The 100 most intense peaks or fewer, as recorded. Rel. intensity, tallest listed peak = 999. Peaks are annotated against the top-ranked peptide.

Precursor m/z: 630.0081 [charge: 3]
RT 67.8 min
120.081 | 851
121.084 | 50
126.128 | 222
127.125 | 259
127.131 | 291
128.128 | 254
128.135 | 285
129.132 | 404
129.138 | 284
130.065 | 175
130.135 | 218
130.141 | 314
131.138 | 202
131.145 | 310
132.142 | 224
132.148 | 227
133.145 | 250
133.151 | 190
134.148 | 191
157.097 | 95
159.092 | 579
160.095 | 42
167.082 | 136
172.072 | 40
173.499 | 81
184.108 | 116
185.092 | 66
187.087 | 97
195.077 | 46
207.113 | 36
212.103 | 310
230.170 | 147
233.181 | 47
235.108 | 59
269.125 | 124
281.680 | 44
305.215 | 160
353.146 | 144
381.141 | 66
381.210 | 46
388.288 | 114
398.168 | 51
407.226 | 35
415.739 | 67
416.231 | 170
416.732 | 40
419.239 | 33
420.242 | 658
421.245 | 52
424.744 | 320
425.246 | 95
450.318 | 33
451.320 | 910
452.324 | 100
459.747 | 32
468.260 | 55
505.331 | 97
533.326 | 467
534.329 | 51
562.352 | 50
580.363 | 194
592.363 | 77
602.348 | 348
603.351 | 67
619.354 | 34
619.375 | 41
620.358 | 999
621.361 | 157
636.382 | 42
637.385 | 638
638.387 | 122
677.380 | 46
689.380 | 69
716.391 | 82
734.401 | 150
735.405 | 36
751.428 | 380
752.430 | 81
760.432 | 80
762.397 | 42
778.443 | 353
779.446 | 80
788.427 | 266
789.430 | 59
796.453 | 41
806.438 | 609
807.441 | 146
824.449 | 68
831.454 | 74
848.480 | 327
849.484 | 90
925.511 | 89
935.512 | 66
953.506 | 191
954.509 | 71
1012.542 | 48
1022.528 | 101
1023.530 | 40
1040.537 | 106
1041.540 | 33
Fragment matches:
120.081,immonium F
121.084,immonium F isotope
126.128,tag reporter
127.125,tag reporter
127.131,tag reporter
128.128,tag reporter
128.135,tag reporter
129.132,tag reporter
129.138,tag reporter
130.135,tag reporter
130.141,tag reporter
131.138,tag reporter
131.145,tag reporter
132.142,tag reporter
132.148,tag reporter
133.145,tag reporter
133.151,tag reporter
134.148,tag reporter
157.097,internal SP-CO
159.092,immonium W
160.095,immonium W isotope
167.082,internal SP-H2O
172.072,internal NG
184.108,internal PN-CO
185.092,internal SP
207.113,internal FS-CO
212.103,internal PN
235.108,internal FS
269.125,internal PNG
281.680,y2-H2O++
305.215,tag ion
398.168,internal PNGE
415.739,y5-H2O++
416.231,y5-NH3++
416.732,y5-NH3++ isotope
420.242,b1
421.245,b1 isotope
424.744,y5++
425.246,y5++ isotope
451.320,y1
452.324,y1 isotope
459.747,y6-NH3++
468.260,y6++
505.331,a2
533.326,b2
534.329,b2 isotope
562.352,y2-H2O
580.363,y2
592.363,a3
602.348,b3-H2O
603.351,b3-H2O isotope
619.375,y3-H2O
620.358,b3
621.361,b3 isotope
637.385,y3
638.387,y3 isotope
734.401,y4-NH3
735.405,y4-NH3 isotope
751.428,y4
752.430,y4 isotope
778.443,a4
779.446,a4 isotope
788.427,b4-H2O
789.430,b4-H2O isotope
806.438,b4
807.441,b4 isotope
831.454,y5-NH3
848.480,y5
849.484,y5 isotope
925.511,a5
935.512,y6
953.506,b5
954.509,b5 isotope
1012.542,a6
1022.528,b6-H2O
1023.530,b6-H2O isotope
1040.537,b6
1041.540,b6 isotope
Assignment: (+304.21)-DISWFSPNGEK(+304.21)
Reliability: firm
Also possible: nothing close
Formula: C74[13C]14H132N16[15N]4O25
Calculated mass: 1887.0024 Da
Error: +0.1 ppm
Matched intensity: 91%
Bond coverage: 10 of 10
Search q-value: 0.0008
Protein match: Neural cell adhesion molecule 1 (Ncam1, P13596)
Location: 51-61
Stretches of unproven order: none

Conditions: Sampled organism(s): Rattus norvegicus. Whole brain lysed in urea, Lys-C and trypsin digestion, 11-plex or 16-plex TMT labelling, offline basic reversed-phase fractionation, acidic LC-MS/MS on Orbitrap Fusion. Sample details: material: whole brain. Digestion protease: trypsin. The mass spectrometer used was Orbitrap Fusion, with HCD as the fragmentation method.